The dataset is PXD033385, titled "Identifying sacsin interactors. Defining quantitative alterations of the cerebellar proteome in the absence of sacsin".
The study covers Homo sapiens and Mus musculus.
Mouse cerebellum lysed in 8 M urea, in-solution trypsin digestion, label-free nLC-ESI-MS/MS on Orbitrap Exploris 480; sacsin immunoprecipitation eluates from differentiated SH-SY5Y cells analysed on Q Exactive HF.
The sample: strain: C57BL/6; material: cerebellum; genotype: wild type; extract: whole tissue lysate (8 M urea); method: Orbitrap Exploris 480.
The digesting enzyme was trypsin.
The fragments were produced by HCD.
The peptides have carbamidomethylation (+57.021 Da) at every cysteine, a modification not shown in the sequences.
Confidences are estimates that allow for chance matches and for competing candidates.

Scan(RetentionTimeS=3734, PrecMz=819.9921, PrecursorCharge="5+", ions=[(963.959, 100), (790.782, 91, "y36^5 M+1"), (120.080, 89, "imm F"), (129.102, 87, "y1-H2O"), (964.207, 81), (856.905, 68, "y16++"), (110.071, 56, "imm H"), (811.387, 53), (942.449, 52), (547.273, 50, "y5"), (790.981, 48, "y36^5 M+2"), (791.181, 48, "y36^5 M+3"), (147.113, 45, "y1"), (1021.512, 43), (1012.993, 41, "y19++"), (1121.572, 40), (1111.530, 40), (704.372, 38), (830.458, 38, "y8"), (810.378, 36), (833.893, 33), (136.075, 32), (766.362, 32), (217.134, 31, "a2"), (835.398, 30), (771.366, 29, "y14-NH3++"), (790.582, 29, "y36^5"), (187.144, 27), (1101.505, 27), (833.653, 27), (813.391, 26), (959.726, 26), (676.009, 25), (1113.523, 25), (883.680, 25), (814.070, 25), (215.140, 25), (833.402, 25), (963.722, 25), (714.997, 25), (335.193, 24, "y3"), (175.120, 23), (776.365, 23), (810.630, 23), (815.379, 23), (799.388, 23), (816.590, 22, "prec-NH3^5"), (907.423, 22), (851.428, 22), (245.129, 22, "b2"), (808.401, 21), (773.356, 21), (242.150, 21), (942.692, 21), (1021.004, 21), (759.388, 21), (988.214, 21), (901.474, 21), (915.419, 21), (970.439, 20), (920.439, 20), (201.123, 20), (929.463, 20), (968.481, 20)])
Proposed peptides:
  FPSSFAEPLDKGEMEFKMPSKPGEDFEHAALVPDTSK (prob. 0.60)
Precursor neutral mass: 4094.924 Da